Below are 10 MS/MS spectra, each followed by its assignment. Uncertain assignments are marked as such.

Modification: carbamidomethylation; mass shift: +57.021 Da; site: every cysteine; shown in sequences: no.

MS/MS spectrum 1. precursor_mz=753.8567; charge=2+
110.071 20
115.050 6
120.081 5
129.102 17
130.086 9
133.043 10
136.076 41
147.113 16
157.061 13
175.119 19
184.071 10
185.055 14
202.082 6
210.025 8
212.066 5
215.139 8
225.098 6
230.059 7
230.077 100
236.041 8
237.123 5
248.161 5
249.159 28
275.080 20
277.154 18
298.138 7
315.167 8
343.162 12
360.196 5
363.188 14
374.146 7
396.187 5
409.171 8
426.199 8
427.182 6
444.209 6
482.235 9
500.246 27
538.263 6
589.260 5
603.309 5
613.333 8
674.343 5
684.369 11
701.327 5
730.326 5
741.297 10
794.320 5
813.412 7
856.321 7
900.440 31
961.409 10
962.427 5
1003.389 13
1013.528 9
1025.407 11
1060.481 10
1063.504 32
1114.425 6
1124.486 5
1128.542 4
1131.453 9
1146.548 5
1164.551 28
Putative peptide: NN[+0.9840]LTYSEALHSEK
Match confidence: likely
Also possible: N[+0.9840]NLTYSEALHSEK - long shot
Too few site-determining ions to place the modification firmly.
Explained peaks, taking the likeliest candidate: 147.11 (y(1)) | 363.19 (y(3)) | 500.25 (y(4)) | 613.33 (y(5)) | 684.37 (y(6)) | 813.41 (y(7)) | 900.44 (y(8)) | 1063.50 (y(9)) | 1164.55 (y(10)) | 230.08 (b(2)) | 343.16 (b(3)) | 444.21 (b(4)) | 129.10 (y(1)-H2O) | 130.09 (y(1)-NH3) | 482.24 (y(4)-H2O) | 1146.55 (y(10)-H2O) | 212.07 (b(2)-H2O) | 426.20 (b(4)-H2O) | 427.18 (b(4)-NH3) | 589.26 (b(5)-H2O) | 202.08 (a(2)) | 315.17 (a(3)) | 215.14 (int. LT) | 225.10 (int. HS) | 110.07 (imm(H)) | 136.08 (imm(Y))

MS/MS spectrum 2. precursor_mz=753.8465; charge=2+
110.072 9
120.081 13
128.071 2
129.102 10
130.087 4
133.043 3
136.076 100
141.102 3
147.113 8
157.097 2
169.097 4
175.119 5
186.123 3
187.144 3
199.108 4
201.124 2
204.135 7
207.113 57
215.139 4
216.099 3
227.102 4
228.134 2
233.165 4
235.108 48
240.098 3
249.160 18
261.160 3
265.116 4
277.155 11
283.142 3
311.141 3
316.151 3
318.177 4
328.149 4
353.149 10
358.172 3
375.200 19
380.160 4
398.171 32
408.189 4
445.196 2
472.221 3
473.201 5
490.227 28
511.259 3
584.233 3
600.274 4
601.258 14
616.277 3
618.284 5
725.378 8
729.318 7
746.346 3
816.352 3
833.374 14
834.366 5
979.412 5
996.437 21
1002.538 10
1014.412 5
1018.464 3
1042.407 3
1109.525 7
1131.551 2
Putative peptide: SFYLYSQQN[+0.9840]GNGK
Match confidence: near certain
Also possible: none
Error: -0.1 ppm
Matched intensity: 79%
Explained peaks: 147.11 (y(1)) | 204.14 (y(2)) | 318.18 (y(3)) | 375.20 (y(4)) | 490.23 (y(5)) | 618.28 (y(6)) | 746.35 (y(7)) | 833.37 (y(8)) | 996.44 (y(9)) | 1109.53 (y(10)) | 235.11 (b(2)) | 398.17 (b(3)) | 511.26 (b(4)) | 129.10 (y(1)-H2O) | 130.09 (y(1)-NH3) | 186.12 (y(2)-H2O) | 358.17 (y(4)-NH3) | 473.20 (y(5)-NH3) | 601.26 (y(6)-NH3) | 729.32 (y(7)-NH3) | 816.35 (y(8)-NH3) | 408.19 (y(8)-H2O(2+)) | 979.41 (y(9)-NH3) | 380.16 (b(3)-H2O) | 207.11 (a(2)) | 216.10 (int. SQ) | 249.16 (int. YL-CO) | 277.16 (int. YL) | 283.14 (int. FY-CO) | 311.14 (int. FY) | 120.08 (imm(F)) | 136.08 (imm(Y))

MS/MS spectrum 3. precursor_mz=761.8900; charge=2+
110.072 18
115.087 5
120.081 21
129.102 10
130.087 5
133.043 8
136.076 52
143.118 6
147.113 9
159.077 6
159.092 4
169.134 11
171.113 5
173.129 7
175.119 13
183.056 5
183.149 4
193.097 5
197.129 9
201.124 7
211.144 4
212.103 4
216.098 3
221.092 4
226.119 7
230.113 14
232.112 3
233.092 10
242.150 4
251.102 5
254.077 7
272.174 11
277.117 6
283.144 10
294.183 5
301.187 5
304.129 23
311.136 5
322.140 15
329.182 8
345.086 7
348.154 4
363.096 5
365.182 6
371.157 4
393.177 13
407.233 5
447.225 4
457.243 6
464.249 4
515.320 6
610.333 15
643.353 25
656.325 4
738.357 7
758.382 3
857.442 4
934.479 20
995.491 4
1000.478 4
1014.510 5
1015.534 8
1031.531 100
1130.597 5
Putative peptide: YSAAVPPVYTW[+15.9949]PR
Match confidence: likely
Also possible: none
Explained peaks: 175.12 (y(1)) | 272.17 (y(2)) | 738.36 (y(5)) | 934.48 (y(7)) | 1031.53 (y(8)) | 1130.60 (y(9)) | 251.10 (b(2)) | 322.14 (b(3)) | 393.18 (b(4)) | 1014.51 (y(8)-NH3) | 233.09 (b(2)-H2O) | 304.13 (b(3)-H2O) | 365.18 (a(4)) | 143.12 (int. AV-CO) | 159.08 (int. SA) | 169.13 (int. VP-CO) | 171.11 (int. AV) | 197.13 (int. VP) | 212.10 (int. SAA-H2O) | 230.11 (int. SAA) | 242.15 (int. AAV) | 294.18 (int. VPP) | 329.18 (int. SAAV) | 457.24 (int. PPVY) | 136.08 (imm(Y)) | 159.09 (imm(W))

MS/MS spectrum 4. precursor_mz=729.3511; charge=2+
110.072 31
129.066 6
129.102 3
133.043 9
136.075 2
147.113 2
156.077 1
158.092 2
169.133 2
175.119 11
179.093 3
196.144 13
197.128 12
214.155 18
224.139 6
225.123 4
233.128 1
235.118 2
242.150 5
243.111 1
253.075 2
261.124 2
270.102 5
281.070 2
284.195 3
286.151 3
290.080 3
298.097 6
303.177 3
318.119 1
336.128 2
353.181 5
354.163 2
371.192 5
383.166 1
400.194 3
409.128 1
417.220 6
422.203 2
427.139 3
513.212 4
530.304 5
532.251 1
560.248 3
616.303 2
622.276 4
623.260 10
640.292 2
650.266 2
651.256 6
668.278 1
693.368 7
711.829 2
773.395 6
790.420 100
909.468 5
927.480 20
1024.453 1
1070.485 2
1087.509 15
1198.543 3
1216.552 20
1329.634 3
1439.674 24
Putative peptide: QIECHPYLNQR
Match confidence: near certain
Also possible: none
Error: -0.3 ppm
Matched intensity: 75%
Explained peaks: 175.12 (y(1)) | 303.18 (y(2)) | 417.22 (y(3)) | 530.30 (y(4)) | 693.37 (y(5)) | 790.42 (y(6)) | 927.48 (y(7)) | 1087.51 (y(8)) | 1216.55 (y(9)) | 1329.63 (y(10)) | 242.15 (b(2)) | 371.19 (b(3)) | 668.28 (b(5)) | 158.09 (y(1)-NH3) | 286.15 (y(2)-NH3) | 400.19 (y(3)-NH3) | 773.40 (y(6)-NH3) | 1070.49 (y(8)-NH3) | 1198.54 (y(9)-H2O) | 224.14 (b(2)-H2O) | 225.12 (b(2)-NH3) | 353.18 (b(3)-H2O) | 354.16 (b(3)-NH3) | 513.21 (b(4)-H2O) | 650.27 (b(5)-H2O) | 651.26 (b(5)-NH3) | 1024.45 (b(8)-NH3) | 214.16 (a(2)) | 233.13 (int. PY-CO) | 235.12 (int. HP) | 261.12 (int. PY) | 270.10 (int. CH-CO) | 290.08 (int. EC) | 298.10 (int. CH) | 409.13 (int. ECH-H2O) | 427.14 (int. ECH) | 110.07 (imm(H)) | 133.04 (imm(C(cam))) | 136.08 (imm(Y))

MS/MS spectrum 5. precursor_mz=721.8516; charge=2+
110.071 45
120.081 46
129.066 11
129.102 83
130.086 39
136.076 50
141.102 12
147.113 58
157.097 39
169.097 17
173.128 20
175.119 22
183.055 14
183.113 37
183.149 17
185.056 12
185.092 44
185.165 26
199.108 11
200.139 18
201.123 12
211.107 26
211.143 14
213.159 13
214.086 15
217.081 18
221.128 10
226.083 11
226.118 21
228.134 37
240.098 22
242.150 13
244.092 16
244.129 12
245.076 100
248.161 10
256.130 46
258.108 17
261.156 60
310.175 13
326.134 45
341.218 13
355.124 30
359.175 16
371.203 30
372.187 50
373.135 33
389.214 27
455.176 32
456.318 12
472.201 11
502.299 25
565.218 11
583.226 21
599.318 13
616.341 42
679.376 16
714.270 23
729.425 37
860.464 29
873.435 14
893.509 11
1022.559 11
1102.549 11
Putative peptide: EVD[-18.0106]EQMLNIQNK
Match confidence: toss-up
Also possible: EVDE[-18.0106]QMLNIQNK - long shot; E[-18.0106]VDEQMLNIQNK - long shot
Too few site-determining ions to place the modification firmly.
Explained peaks, taking the likeliest candidate: 147.11 (y(1)) | 261.16 (y(2)) | 389.21 (y(3)) | 502.30 (y(4)) | 616.34 (y(5)) | 729.43 (y(6)) | 860.46 (y(7)) | 326.13 (b(3)) | 455.18 (b(4)) | 714.27 (b(6)) | 129.10 (y(1)-H2O) | 130.09 (y(1)-NH3) | 244.13 (y(2)-NH3) | 371.20 (y(3)-H2O) | 372.19 (y(3)-NH3) | 599.32 (y(5)-NH3) | 211.11 (b(2)-H2O) | 201.12 (a(2)) | 341.22 (int. LNI) | 355.12 (int. D[-18.0106]EQ) | 359.18 (int. MLN)

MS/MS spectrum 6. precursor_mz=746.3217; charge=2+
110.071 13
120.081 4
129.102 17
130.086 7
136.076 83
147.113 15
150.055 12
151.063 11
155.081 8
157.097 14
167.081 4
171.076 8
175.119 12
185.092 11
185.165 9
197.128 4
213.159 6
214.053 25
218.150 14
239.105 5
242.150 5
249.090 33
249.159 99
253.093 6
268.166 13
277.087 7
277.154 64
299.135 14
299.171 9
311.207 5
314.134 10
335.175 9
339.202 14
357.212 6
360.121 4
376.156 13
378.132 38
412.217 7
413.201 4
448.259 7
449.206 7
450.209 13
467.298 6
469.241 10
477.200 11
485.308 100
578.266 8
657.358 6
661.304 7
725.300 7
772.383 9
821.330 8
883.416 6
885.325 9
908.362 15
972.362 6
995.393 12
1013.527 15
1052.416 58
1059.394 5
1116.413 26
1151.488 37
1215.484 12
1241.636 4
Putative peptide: YLVGSSCM[+15.9949]QGW[+31.9898]R
Match confidence: very likely
Also possible: none
Error: +0.4 ppm
Matched intensity: 48%
Explained peaks: 175.12 (y(1)) | 450.21 (y(3)) | 578.27 (y(4)) | 725.30 (y(5)) | 885.33 (y(6)) | 972.36 (y(7)) | 1059.39 (y(8)) | 1116.41 (y(9)) | 1215.48 (y(10)) | 277.15 (b(2)) | 376.16 (y(2)-NH3) | 661.30 (y(5)-CH4SO) | 821.33 (y(6)-CH4SO) | 908.36 (y(7)-CH4SO) | 995.39 (y(8)-CH4SO) | 1052.42 (y(9)-CH4SO) | 1151.49 (y(10)-CH4SO) | 249.16 (a(2)) | 357.21 (int. LVGS) | 136.08 (imm(Y))

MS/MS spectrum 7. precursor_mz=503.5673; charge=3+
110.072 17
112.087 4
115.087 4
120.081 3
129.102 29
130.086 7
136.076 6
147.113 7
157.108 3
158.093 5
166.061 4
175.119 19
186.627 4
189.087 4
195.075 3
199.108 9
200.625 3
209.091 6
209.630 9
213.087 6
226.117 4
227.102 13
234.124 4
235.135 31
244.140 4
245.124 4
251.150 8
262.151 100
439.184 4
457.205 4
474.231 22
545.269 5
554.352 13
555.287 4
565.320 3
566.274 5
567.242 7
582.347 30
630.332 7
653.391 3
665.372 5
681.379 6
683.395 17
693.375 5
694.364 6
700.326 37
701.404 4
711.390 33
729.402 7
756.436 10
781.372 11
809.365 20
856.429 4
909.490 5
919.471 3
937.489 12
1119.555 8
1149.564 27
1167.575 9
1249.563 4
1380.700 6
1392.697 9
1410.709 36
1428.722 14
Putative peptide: RRSS[+79.9663]LEPEPDSR
Match confidence: likely
Also possible: RRS[+79.9663]SLEPEPDSR - long shot
Too few site-determining ions to place the modification firmly.
Explained peaks, taking the likeliest candidate: 175.12 (y(1)) | 262.15 (y(2)) | 474.23 (y(4)) | 700.33 (y(6)) | 157.11 (b(2)(2+)) | 200.63 (b(3)(2+)) | 567.24 (b(4)) | 809.37 (b(6)) | 158.09 (y(1)-NH3) | 244.14 (y(2)-H2O) | 245.12 (y(2)-NH3) | 457.21 (y(4)-NH3) | 235.14 (b(4)-H3PO4(2+)) | 582.35 (b(5)-H3PO4) | 711.39 (b(6)-H3PO4) | 937.49 (b(8)-H3PO4) | 1149.56 (b(10)-H3PO4) | 781.37 (a(6)) | 199.11 (int. EP-CO) | 209.09 (int. EP-H2O) | 213.09 (int. PD) | 227.10 (int. EP) | 439.18 (int. PEPD) | 112.09 (imm(R-NH3))

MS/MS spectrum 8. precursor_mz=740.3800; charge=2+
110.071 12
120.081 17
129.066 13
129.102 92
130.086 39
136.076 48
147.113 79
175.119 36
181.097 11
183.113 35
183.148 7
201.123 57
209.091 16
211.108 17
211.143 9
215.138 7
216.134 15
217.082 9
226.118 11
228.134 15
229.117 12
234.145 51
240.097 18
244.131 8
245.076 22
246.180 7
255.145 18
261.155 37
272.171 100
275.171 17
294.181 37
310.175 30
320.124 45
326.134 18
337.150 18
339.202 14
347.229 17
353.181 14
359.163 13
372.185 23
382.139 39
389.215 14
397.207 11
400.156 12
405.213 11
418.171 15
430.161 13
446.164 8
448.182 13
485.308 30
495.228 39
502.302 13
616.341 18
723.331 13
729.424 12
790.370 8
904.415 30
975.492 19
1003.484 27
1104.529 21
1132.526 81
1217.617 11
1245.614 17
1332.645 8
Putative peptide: FRVEEEGGVELSK with an M+1 precursor
Match confidence: near certain
Also possible: none
Matched intensity: 34%
Explained peaks: 147.11 (y(1)) | 234.15 (y(2)) | 347.23 (y(3)) | 790.37 (b(6)) | 904.42 (b(8)) | 1003.48 (b(9)) | 1132.53 (b(10)) | 1245.61 (b(11)) | 1332.65 (b(12)) | 129.10 (y(1)-H2O) | 130.09 (y(1)-NH3) | 216.13 (y(2)-H2O) | 975.49 (a(9)) | 1104.53 (a(10)) | 1217.62 (a(11)) | 120.08 (imm(F))

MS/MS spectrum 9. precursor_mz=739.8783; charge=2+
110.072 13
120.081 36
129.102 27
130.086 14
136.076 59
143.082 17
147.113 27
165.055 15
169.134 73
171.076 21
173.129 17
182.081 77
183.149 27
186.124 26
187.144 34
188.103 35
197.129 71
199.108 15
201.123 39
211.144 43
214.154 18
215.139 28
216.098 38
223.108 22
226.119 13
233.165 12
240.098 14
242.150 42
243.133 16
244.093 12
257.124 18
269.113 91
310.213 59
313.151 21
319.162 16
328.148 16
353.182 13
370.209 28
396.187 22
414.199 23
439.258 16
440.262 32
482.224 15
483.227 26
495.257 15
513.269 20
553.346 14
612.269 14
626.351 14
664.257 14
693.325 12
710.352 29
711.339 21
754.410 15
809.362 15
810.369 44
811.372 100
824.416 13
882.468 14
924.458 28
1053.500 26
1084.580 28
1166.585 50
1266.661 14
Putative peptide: NTPTNTVLQQISY
Match confidence: likely
Also possible: none
Explained peaks: 182.08 (y(1)) | 269.11 (y(2)) | 216.10 (b(2)) | 313.15 (b(3)) | 414.20 (b(4)) | 396.19 (b(4)-H2O) | 612.27 (b(6)-NH3) | 710.35 (b(7)-H2O) | 824.42 (b(8)-NH3) | 188.10 (a(2)) | 370.21 (int. LQQ) | 513.27 (int. PTNTV) | 626.35 (int. PTNTVL) | 136.08 (imm(Y))

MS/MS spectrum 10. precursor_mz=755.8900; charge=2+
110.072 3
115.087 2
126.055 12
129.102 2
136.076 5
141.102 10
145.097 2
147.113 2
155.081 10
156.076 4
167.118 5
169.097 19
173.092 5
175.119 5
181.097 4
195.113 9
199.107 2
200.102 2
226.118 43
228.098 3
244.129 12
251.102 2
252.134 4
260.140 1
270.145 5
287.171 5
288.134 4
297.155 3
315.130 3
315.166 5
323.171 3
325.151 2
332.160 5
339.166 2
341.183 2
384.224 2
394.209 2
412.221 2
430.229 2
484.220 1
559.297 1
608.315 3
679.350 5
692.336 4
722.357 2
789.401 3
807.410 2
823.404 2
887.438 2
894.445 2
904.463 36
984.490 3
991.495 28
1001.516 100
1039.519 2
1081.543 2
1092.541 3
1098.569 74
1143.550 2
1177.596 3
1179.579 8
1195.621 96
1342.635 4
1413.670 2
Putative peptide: ATAAPPPPQAGFTQR with an M+1 precursor
Match confidence: very likely
Also possible: none
Matched intensity: 78%
Explained peaks: 175.12 (y(1)) | 608.32 (y(5)) | 679.35 (y(6)) | 807.41 (y(7)) | 904.46 (y(8)) | 1001.52 (y(9)) | 1098.57 (y(10)) | 1195.62 (y(11)) | 173.09 (b(2)) | 244.13 (b(3)) | 315.17 (b(4)) | 412.22 (b(5)) | 789.40 (y(7)-H2O) | 887.44 (y(8)-NH3) | 984.49 (y(9)-NH3) | 1081.54 (y(10)-NH3) | 155.08 (b(2)-H2O) | 226.12 (b(3)-H2O) | 297.16 (b(4)-H2O) | 394.21 (b(5)-H2O) | 145.10 (a(2)) | 287.17 (a(4)) | 384.22 (a(5)) | 141.10 (int. AP-CO) | 167.12 (int. PP-CO) | 169.10 (int. AP) | 195.11 (int. PP) | 200.10 (int. QA) | 323.17 (int. PPQ) | 341.18 (int. TAAP)

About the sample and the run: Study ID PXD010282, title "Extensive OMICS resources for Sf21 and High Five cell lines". Species listed for the study: Spodoptera frugiperda and Trichoplusia ni. Digest: trypsin. Where isotope peaks gave a fragment's charge, it was converted to its singly charged m/z.